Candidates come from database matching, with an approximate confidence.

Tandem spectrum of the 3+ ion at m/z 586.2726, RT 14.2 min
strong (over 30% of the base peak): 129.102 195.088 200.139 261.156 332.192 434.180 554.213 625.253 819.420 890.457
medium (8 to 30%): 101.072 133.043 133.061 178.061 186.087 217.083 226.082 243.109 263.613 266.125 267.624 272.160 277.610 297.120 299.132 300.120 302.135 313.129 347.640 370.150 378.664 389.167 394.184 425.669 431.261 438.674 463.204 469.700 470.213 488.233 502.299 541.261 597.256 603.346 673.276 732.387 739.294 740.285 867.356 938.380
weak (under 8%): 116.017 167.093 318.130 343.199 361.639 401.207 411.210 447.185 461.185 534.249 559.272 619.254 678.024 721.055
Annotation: 133.061 is y1 +N, 261.156 is y2 +K, 332.192 is y3 +A, 431.261 is y4 +V, 502.299 is y5 +A, 603.346 is y6 +T, 732.387 is y7 +E, 819.420 is y8 +S, 890.457 is y9 +A, 195.088 is b2 +GH, 266.125 is b3 +A, 394.184 is b5 +GA, 554.213 is b6 +C[+57.0215], 277.610 is b6²⁺, 625.253 is b7 +A, 313.129 is b7²⁺, 739.294 is b8 +N, 370.150 is b8²⁺, 867.356 is b9 +Q, 434.180 is b9²⁺, 469.700 is b10²⁺ +A, 401.207 is y8-H2O²⁺, 361.639 is b8-NH3²⁺, 425.669 is b9-NH3²⁺, 461.185 is b10-NH3²⁺, 619.254 is b13-H2O²⁺, 167.093 is a2, 597.256 is a7, 186.087 is internal-AN, 200.139 is internal-AK, 217.083 is internal-SE, 243.109 is internal-NQ, 272.160 is internal-TAV, 300.120 is internal-SET-H2O, 302.135 is internal-ETA, 318.130 is internal-SET, 343.199 is internal-TAVA, 389.167 is internal-ASET, 101.072 is Q immonium, 133.043 is C(cam) immonium
Likeliest peptide: GHAGAC[+57.0215]ANQASETAVAKN (0.99)
Formula: C69H113N25O27S; Calculated monoisotopic mass: 1755.7958 Da; Error: +0.1 ppm; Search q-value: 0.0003; Protein's organism: Homo sapiens; Order not fixed by the main ion series: G1-H2, G4-A5

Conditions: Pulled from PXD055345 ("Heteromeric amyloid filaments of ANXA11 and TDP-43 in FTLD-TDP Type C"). The sample material stems from Homo sapiens. The sample: material: prefrontal cortex, sarkosyl-insoluble filament extract; clinical group: FTLD-TDP type C; extract: sarkosyl-insoluble, chymotrypsin digest; fraction: 1. Digestion of the proteins employed chymotrypsin. Acquired on Q Exactive Plus with HCD.